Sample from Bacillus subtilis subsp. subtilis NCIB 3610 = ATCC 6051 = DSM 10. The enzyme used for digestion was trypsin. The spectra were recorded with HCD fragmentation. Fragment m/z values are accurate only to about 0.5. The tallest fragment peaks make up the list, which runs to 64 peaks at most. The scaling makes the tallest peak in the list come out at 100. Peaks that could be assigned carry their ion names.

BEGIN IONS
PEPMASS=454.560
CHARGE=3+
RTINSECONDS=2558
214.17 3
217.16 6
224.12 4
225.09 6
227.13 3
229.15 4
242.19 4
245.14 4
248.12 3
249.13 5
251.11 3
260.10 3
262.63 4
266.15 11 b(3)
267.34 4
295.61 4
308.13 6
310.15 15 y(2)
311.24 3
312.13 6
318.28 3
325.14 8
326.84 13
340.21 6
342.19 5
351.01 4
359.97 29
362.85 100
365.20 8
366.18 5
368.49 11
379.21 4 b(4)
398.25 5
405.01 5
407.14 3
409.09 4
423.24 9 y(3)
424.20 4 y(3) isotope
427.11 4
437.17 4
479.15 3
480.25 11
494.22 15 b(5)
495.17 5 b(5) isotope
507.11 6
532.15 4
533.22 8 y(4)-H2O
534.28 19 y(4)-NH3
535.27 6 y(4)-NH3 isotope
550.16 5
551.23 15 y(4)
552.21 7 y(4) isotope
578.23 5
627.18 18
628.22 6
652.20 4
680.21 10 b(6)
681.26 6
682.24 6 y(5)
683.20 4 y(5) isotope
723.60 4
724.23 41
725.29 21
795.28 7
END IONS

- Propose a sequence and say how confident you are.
  GAHIDWMQLYK
Probability correct: 99%

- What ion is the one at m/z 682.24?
  Ion: y(5). m/z: 682.24. Corresponds to the last 5 residues (MQLYK), charge 1+.